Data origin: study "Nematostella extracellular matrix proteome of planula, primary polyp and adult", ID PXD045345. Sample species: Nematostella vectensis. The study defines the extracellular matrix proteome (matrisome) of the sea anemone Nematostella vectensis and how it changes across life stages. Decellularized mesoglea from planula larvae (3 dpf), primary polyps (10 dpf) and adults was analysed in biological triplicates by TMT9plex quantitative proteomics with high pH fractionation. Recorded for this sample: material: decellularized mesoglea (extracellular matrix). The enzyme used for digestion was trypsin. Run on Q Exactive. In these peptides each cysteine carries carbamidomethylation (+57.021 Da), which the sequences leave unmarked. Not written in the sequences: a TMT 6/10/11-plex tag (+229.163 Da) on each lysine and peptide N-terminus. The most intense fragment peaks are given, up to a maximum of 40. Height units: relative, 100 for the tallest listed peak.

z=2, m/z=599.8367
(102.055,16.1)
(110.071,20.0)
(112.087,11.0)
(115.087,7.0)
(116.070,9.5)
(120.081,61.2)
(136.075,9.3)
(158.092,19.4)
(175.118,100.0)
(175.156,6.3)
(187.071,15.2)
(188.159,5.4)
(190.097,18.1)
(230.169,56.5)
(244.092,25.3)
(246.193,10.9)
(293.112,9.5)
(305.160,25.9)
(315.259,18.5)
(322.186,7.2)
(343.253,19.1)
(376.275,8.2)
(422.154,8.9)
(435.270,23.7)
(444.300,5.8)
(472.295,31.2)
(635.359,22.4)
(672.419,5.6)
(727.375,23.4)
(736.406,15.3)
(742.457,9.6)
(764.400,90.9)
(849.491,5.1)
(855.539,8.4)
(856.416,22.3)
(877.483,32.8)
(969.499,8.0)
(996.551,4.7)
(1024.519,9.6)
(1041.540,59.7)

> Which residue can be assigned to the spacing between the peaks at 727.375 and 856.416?
It works out to 129.041, which fits glutamate (E) (residue mass 129.043).

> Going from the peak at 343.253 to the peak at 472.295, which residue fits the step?
The peaks are 129.042 apart, matching glutamate (E) with residue mass 129.043.

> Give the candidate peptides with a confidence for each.
#1 IEYEIFR: 99%

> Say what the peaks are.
{"y1": 175.118, "y2": 322.186, "y3": 435.270, "y5": 727.375, "y6": 856.416, "b1": 343.253, "b2": 472.295, "b3": 635.359, "b4": 764.400, "b5": 877.483, "y1-NH3": 158.092, "y2-NH3": 305.160, "a1": 315.259, "a2": 444.300, "a4": 736.406, "a5": 849.491, "int EY": 293.112, "int EYE": 422.154, "E immonium": 102.055, "R-NH3 immonium": 112.087, "F immonium": 120.081, "Y immonium": 136.075, "cleaved tag": 230.169}